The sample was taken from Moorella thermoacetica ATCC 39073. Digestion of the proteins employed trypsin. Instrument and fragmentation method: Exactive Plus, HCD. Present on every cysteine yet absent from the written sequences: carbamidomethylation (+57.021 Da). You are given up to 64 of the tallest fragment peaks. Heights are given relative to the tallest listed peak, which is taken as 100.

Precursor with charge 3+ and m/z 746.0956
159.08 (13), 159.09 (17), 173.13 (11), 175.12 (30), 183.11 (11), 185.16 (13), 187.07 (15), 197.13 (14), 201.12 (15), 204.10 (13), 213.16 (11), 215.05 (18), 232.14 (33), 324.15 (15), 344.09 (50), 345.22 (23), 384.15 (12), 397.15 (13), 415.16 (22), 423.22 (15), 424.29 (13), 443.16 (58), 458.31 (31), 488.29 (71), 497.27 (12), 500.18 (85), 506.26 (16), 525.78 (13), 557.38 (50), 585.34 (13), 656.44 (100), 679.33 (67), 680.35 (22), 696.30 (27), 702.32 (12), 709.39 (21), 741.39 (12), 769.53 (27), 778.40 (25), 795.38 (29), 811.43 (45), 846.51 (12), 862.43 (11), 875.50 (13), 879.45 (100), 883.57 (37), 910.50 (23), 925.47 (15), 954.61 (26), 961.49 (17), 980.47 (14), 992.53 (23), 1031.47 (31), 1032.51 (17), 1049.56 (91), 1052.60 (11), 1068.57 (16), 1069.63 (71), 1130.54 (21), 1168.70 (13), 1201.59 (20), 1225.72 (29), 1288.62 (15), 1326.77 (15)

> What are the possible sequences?
KM(ox)VLPPEVTGVDANIVVLLGR - very strong

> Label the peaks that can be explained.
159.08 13 unassigned
159.09 17 unassigned
173.13 11 unassigned
175.12 30 y1
183.11 11 unassigned
185.16 13 unassigned
187.07 15 unassigned
197.13 14 unassigned
201.12 15 unassigned
204.10 13 unassigned
213.16 11 unassigned
215.05 18 unassigned
232.14 33 y2
324.15 15 int(PPE)
344.09 50 unassigned
345.22 23 y3
384.15 12 unassigned
397.15 13 unassigned
415.16 22 unassigned
423.22 15 int(PPEV)
424.29 13 b4-CH4SO
443.16 58 unassigned
458.31 31 y4
488.29 71 b4
497.27 12 b9-H2O^2
500.18 85 unassigned
506.26 16 unassigned
525.78 13 b10-H2O^2
557.38 50 y5
585.34 13 b5
656.44 100 y6
679.33 67 unassigned
680.35 22 unassigned
696.30 27 unassigned
702.32 12 unassigned
709.39 21 unassigned
741.39 12 unassigned
769.53 27 y7
778.40 25 unassigned
795.38 29 unassigned
811.43 45 b7
846.51 12 b8-CH4SO
862.43 11 unassigned
875.50 13 unassigned
879.45 100 unassigned
883.57 37 y8
910.50 23 b8
925.47 15 unassigned
954.61 26 y9
961.49 17 unassigned
980.47 14 unassigned
992.53 23 unassigned
1031.47 31 unassigned
1032.51 17 unassigned
1049.56 91 unassigned
1052.60 11 y10-NH3
1068.57 16 b10
1069.63 71 y10
1130.54 21 unassigned
1168.70 13 y11
1201.59 20 unassigned
1225.72 29 y12
1288.62 15 unassigned
1326.77 15 y13